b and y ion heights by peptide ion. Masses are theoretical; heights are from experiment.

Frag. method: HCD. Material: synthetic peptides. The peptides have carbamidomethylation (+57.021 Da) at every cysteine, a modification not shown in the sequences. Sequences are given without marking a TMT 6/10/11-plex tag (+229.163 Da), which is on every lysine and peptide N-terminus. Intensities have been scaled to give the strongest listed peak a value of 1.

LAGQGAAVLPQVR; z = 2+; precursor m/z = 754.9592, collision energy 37
175.119,0.60 y1+
343.254,0.90 b1+
414.291,0.60 b2+
471.313,0.20 b3+
499.299,0.50 y4+
599.371,0.30 b4+
612.383,0.20 y5+
656.393,0.20 b5+
711.451,0.10 y6+
727.430,0.50 b6+
782.488,0.20 y7+
798.467,0.60 b7+
853.525,0.20 y8+
897.536,0.90 b8+
910.547,0.40 y9+
1010.620,0.70 b9+
1038.605,0.20 y10+
1095.627,0.60 y11+
1166.664,1.00 y12+

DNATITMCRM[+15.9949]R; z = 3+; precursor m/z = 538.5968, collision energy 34
175.119,0.44 y1+
345.197,0.22 b1+
459.240,0.22 b2+
478.255,0.11 y3+
530.277,0.67 b3+
631.325,1.00 b4+
635.297,0.22 y10++
646.818,0.33 b9++
720.336,0.11 b10++
744.409,0.33 b5+
845.457,0.11 b6+

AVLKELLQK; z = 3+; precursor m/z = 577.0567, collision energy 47
301.207,1.00 b1+
376.276,0.59 y1+
400.276,0.84 b2+
435.812,0.21 b4++
500.334,0.66 b5++
504.334,0.46 y2+
513.360,0.42 b3+
556.876,0.27 b6++
608.905,0.08 y6++
613.418,0.12 b7++
617.418,0.36 y3+
665.447,0.05 y7++
677.447,0.06 b8++
714.981,0.07 y8++
730.502,0.23 y4+
859.545,0.18 y5+
870.618,0.05 b4+
999.660,0.10 b5+
1112.744,0.04 b6+

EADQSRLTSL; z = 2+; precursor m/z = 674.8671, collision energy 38
132.102,0.12 y1+
219.134,0.26 y2+
320.182,0.06 y3+
359.213,0.36 b1+
430.250,0.22 b2+
458.738,0.34 b6++
515.280,0.05 b7++
545.277,1.00 b3+
565.804,0.08 b8++
609.320,0.20 b9++
673.335,0.40 b4+
676.399,0.07 y6+
760.367,0.14 b5+
804.457,0.69 y7+
919.484,0.07 y8+
990.521,0.24 y9+

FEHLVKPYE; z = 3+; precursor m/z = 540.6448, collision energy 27
148.060,0.01 y1+
311.124,0.04 y2+
322.174,0.14 b3++
378.716,0.16 b4++
383.221,0.01 y4++
408.177,0.32 y3+
428.250,0.06 b5++
506.281,0.05 b2+
606.879,1.00 b6++
643.340,0.19 b3+
756.424,0.03 b4+
765.434,0.23 y4+
855.493,0.02 b5+
864.503,0.12 y5+
977.587,0.03 y6+

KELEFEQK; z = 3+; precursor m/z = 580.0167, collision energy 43
294.218,0.16 b1++
358.739,1.00 b2++
376.276,0.70 y1+
415.281,0.35 b3++
479.802,0.84 b4++
504.334,0.42 y2+
553.337,0.18 b5++
587.428,0.15 b1+
617.858,0.20 b6++
633.377,0.26 y3+
681.887,0.07 b7++
716.471,0.16 b2+
780.445,0.28 y4+
829.555,0.07 b3+
909.488,0.11 y5+
958.597,0.14 b4+
1022.572,0.06 y6+
1105.666,0.07 b5+
1151.615,0.06 y7+

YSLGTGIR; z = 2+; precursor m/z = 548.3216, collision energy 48
175.119,1.00 y1+
288.203,0.05 y2+
345.224,0.11 y3+
393.234,0.41 b1+
446.272,0.04 y4+
480.266,0.75 b2+
503.294,0.14 y5+
593.350,0.28 b3+
616.378,0.09 y6+
650.371,0.46 b4+
703.410,0.16 y7+
751.419,0.18 b5+
808.440,0.21 b6+

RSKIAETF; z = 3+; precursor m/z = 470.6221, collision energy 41
166.086,1.00 y1+
193.639,0.15 b1++
237.155,0.03 b2++
267.134,0.35 y2+
386.271,0.17 b1+
415.784,0.31 b3++
469.281,0.04 y6++
472.326,0.32 b4++
473.303,0.26 b2+
507.845,0.30 b5++
572.366,0.36 b6++
622.890,0.05 b7++
1024.588,0.04 y7+

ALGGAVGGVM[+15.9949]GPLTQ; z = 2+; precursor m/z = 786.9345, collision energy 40
147.076,0.25 y1+
248.124,0.49 y2+
301.207,0.32 b1+
361.208,0.01 y3+
414.291,0.26 b2+
458.261,0.08 y4+
471.313,0.16 b3+
515.282,0.03 y5+
528.334,0.36 b4+
599.371,0.93 b5+
698.440,0.47 b6+
755.461,0.34 b7+
812.483,1.00 b8+
911.551,0.39 b9+
1058.587,0.07 b10+
1115.608,0.07 b11+

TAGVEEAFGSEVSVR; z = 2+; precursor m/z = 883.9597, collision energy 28
175.119,1.00 y1+
274.187,0.09 y2+
331.218,0.91 b1+
361.219,0.21 y3+
402.255,0.65 b2+
459.276,0.29 b3+
460.288,0.67 y4+
558.345,0.78 b4+
676.362,0.10 y6+
687.387,0.61 b5+
733.384,0.35 y7+
816.430,0.71 b6+
880.452,0.35 y8+
887.467,0.63 b7+
951.489,0.66 y9+
1034.536,0.36 b8+
1080.532,0.39 y10+
1091.557,0.15 b9+
1178.589,0.09 b10+
1209.575,0.35 y11+
1307.632,0.43 b11+
1308.643,0.18 y12+
1365.664,0.30 y13+
1406.700,0.15 b12+
1436.702,0.29 y14+
1493.732,0.08 b13+

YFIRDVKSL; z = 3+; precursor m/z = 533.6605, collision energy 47
132.102,0.21 y1+
219.134,0.09 y2+
393.234,1.00 b1+
405.247,0.10 b4++
462.761,0.23 b5++
473.798,0.03 y6++
530.340,0.01 y7++
540.302,0.88 b2+
576.392,0.19 y3+
603.874,0.04 y8++
653.386,0.20 b3+
675.460,0.11 y4+
790.487,0.11 y5+
809.487,0.01 b4+
924.514,0.02 b5+
1023.582,0.04 b6+

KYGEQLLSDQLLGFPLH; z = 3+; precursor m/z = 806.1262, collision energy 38
156.077,1.00 y1+
269.161,0.11 y2+
294.218,0.02 b1++
366.214,0.38 y3+
375.749,0.01 b2++
404.260,0.02 b3++
468.781,0.13 b4++
513.282,0.04 y4+
532.811,0.39 b5++
570.303,0.04 y5+
587.428,0.05 b1+
589.353,0.41 b6++
645.895,0.31 b7++
683.388,0.02 y6+
689.411,0.11 b8++
746.924,0.53 b9++
750.491,0.02 b2+
796.472,0.02 y7+
810.953,0.57 b10++
867.496,0.18 b11++
924.038,0.04 b12++
924.530,0.03 y8+
936.555,0.04 b4+
952.548,0.05 b13++
1064.614,0.04 b5+
1177.698,0.03 b6+
1290.782,0.02 b7+
1492.841,0.02 b9+

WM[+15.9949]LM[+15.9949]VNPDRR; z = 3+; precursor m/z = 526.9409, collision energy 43
166.114,1.00 y2++
175.119,0.41 y1+
272.154,0.17 y4++
329.175,0.06 y5++
331.220,0.20 y2+
378.709,0.05 y6++
416.250,0.13 b1+
543.300,0.04 y4+
563.285,0.09 b2+
657.343,0.01 y5+
676.369,0.05 b3+
823.404,0.01 b4+